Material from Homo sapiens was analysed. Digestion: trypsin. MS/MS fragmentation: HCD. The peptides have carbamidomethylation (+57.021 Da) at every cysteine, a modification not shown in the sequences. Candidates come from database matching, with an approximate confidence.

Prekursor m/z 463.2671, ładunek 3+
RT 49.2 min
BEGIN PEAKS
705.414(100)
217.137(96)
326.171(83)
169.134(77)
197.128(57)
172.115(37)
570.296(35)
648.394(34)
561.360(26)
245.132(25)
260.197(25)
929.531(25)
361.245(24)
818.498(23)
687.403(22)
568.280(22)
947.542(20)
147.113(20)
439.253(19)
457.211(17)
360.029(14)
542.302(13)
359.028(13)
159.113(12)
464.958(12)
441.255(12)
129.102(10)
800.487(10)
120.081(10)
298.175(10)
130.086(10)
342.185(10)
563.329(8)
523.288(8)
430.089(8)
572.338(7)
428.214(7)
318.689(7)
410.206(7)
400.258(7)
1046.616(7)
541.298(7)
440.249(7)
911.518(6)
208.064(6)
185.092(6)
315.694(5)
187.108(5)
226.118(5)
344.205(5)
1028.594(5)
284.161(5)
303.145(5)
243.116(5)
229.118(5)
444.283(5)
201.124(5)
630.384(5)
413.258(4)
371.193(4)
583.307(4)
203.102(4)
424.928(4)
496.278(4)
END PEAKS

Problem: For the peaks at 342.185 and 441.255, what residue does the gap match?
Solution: Measured gap 99.070 versus residue mass 99.068: a match to valine (V).

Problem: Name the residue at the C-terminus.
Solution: Lysine, symbol K.

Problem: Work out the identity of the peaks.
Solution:
mz,ion
147.113,y1 +K
260.197,y2 +L
361.245,y3 +T
561.360,y5 +VT
648.394,y6 +S
705.414,y7 +G
818.498,y8 +L
947.542,y9 +E
1046.616,y10 +V
572.338,y11^2 +P
245.132,b2 +ML
342.185,b3 +P
441.255,b4 +V
570.296,b5 +E
129.102,y1-H2O
130.086,y1-NH3
444.283,y4-H2O
630.384,y6-H2O
315.694,y6-H2O^2
687.403,y7-H2O
344.205,y7-H2O^2
800.487,y8-H2O
929.531,y9-H2O
1028.594,y10-H2O
563.329,y11-H2O^2
217.137,a2
413.258,a4
542.302,a5
159.113,internal SV-CO
169.134,internal PV-CO
185.092,internal TT-H2O
187.108,internal SV
197.128,internal PV
201.124,internal VT
203.102,internal TT
229.118,internal VE
326.171,internal PVE
439.253,internal LPVE
496.278,internal PVELG
583.307,internal PVELGS

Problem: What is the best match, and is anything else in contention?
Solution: MLPVELGSVTTLK (0.99)

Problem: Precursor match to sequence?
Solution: Calc. m/z 463.2670, error +0.2 ppm.

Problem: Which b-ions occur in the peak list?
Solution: b2, b3, b4 and b5.

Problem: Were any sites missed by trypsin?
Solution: Zero.

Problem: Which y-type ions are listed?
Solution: y1, y2, y3, y5, y6, y7, y8, y9, y10 and y11.